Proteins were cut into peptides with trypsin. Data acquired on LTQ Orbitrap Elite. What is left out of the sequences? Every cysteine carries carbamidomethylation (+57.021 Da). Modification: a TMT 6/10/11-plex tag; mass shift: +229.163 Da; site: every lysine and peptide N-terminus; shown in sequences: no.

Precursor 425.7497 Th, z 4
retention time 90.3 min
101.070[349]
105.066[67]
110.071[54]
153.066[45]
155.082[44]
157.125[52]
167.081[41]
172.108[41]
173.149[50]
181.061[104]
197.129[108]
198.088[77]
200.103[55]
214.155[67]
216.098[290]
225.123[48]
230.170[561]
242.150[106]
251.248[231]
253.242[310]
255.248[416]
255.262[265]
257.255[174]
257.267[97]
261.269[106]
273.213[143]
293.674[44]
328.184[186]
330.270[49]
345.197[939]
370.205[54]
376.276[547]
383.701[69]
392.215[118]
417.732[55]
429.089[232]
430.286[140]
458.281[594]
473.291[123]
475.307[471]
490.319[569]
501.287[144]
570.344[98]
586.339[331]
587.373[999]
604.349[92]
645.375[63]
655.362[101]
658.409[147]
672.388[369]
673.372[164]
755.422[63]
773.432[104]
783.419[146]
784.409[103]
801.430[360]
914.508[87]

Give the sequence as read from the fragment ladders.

Precursor: m/z 425.7497; charge: 4+; neutral mass: 1698.970 Da.

y-ion ladder, read starting at the C-terminus, from H2O plus a proton (19.018):
y1 376.276: +357.258 = K(+229.16)
y2 490.319: +114.043 = N
y3 587.373: +97.054 = P
y4 658.409: +71.036 = A
Difference between MH+ and the last y ion: 1041.57 = a gap that this step does not resolve

Beginning at a proton (1.007), read the b ions from the N-terminus:
b1 345.197: +344.190 = D with the terminal +229.16
b2 458.281: +113.084 = L/I
b3 586.339: +128.058 = Q
b4 673.372: +87.033 = S
b5 801.430: +128.058 = Q
b6 914.508: +113.078 = L/I

b 914.508 plus y 658.409 differs from the neutral mass plus two protons by 128.07 = Q

Match = DLQSQIQAPNK, mass (calc.) = 1698.967 Da. The mass differences alone cannot distinguish L from I.

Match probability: 99%
Assigned peaks: 587.373 y3, 345.197 b1, 458.281 b2, 490.319 y2, 230.170 intact tag, 376.276 y1, 801.430 b5, 101.070 immonium Q, 586.339 b3, 216.098 internal QS, 673.372 b4, 658.409 y4, 783.419 b5-H2O, 430.286 a2, 473.291 y2-NH3, 242.150 internal LQ, 773.432 a5, 784.409 b5-NH3, 655.362 b4-H2O, 570.344 y3-NH3, 914.508 b6, 198.088 internal QS-H2O, 214.155 internal LQ-CO, 645.375 a4, 200.103 internal QA, 370.205 internal QIQ, 172.108 internal QA-CO